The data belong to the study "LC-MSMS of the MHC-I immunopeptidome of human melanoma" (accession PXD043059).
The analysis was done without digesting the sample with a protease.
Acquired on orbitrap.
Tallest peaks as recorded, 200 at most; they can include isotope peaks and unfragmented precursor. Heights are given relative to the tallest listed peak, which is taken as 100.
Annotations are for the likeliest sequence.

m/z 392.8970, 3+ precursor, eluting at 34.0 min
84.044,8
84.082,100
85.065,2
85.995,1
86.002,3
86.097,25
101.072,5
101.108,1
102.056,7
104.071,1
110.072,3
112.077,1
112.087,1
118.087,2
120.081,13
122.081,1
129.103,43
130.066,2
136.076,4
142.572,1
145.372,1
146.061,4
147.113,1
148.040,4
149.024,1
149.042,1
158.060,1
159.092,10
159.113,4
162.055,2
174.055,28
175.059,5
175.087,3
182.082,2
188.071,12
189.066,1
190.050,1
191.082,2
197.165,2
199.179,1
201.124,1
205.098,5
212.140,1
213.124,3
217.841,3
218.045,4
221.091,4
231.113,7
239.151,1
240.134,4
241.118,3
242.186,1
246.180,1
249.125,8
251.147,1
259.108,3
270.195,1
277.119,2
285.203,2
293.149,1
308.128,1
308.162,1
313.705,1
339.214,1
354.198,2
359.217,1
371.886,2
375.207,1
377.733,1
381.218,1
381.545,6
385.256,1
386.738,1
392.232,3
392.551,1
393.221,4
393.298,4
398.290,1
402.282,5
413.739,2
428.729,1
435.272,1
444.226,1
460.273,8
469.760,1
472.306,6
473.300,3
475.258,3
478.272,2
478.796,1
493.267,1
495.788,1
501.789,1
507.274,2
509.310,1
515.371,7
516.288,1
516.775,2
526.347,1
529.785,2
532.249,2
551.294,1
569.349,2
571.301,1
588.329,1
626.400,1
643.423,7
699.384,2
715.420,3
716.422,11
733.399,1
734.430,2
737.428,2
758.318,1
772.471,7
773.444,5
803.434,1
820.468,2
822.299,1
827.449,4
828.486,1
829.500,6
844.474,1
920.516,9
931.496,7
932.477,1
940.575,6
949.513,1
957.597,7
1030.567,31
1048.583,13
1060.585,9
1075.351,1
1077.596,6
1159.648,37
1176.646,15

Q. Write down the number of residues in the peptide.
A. It has 9 residues.

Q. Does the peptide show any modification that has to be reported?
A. No, none.

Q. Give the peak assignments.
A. 118.087 (y(1) +V), 246.180 (y(2) +K), 402.282 (y(3) +R), 515.371 (y(4) +L), 643.423 (y(5) +Q), 772.471 (y(6) +E), 386.738 (y(6)^2+), 460.273 (y(7)^2+ +F), 1048.583 (y(8) +E), 931.496 (b(7)), 385.256 (y(3)-NH3), 626.400 (y(5)-NH3), 313.705 (y(5)-NH3^2+), 377.733 (y(6)-H2O^2+), 1030.567 (y(8)-H2O), 516.288 (y(8)-NH3^2+), 240.134 (b(2)-H2O), 241.118 (b(2)-NH3), 101.108 (a(1)), 398.290 (int. LRK), 526.347 (int. QLRK), 84.044 (imm E-H2O), 84.082 (imm K-NH3), 86.097 (imm L/I), 101.072 (imm Q), 102.056 (imm E), 112.087 (imm R-NH3), 120.081 (imm F)

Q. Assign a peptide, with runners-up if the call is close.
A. KEFEQLRKV
Estimated confidence: high

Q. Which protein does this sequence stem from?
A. U3 small nucleolar RNA-associated protein 14 homolog A (UTP14A, Q9BVJ6), residues 266 to 274.

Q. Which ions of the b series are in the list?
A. b7.

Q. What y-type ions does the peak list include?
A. y1, y2, y3, y4, y5, y6, y7 and y8.

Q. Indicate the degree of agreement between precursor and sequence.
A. Using the theoretical m/z of 392.8960, one obtains an error of +2.5 ppm.